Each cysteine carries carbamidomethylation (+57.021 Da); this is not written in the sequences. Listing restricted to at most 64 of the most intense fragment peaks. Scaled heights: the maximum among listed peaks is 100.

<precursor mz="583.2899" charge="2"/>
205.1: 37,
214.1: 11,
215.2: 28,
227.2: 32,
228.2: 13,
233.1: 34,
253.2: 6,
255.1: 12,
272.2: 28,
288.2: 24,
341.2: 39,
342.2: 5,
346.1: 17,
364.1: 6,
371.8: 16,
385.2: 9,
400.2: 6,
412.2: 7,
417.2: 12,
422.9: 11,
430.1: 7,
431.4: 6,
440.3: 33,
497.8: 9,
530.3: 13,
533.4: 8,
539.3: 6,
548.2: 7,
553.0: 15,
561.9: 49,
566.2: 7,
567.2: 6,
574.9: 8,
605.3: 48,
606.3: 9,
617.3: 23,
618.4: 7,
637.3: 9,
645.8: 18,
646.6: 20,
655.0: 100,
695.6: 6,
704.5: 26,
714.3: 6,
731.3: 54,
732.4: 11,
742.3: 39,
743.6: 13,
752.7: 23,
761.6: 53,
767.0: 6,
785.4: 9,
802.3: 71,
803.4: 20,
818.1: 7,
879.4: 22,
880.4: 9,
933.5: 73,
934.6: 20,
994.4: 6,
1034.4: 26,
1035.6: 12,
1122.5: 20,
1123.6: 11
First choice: MTMANSLELR
Match confidence: almost certain, 99%
Modified residues: none; Precursor mass error: +1.8 ppm; Bond coverage: 8 of 9; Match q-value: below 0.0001; Neutral mass: 1164.565 Da; Order taken from the database: L9-R10
Peak identities: 205.1: a2, 215.2: b2-H2O, 233.1: b2, 288.2: y2, 346.1: b3-H2O, 364.1: b3, 400.2: y3-NH3, 417.2: y3, 530.3: y4, 617.3: y5, 618.4: y5 isotope, 714.3: y6-NH3, 731.3: y6, 732.4: y6 isotope, 785.4: y7-NH3, 802.3: y7, 803.4: y7 isotope, 933.5: y8, 934.6: y8 isotope, 1034.4: y9, 1035.6: y9 isotope

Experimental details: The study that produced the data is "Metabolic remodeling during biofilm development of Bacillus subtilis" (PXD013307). The material is from Bacillus subtilis subsp. subtilis NCIB 3610 = ATCC 6051 = DSM 10. Sample conditions: strain: NCIB 3610; material: pellicle biofilm cells; time: 28 h. The digest was prepared with trypsin. The experiment used HCD for fragmentation. The fragment scans are low resolution (about ±0.5 m/z).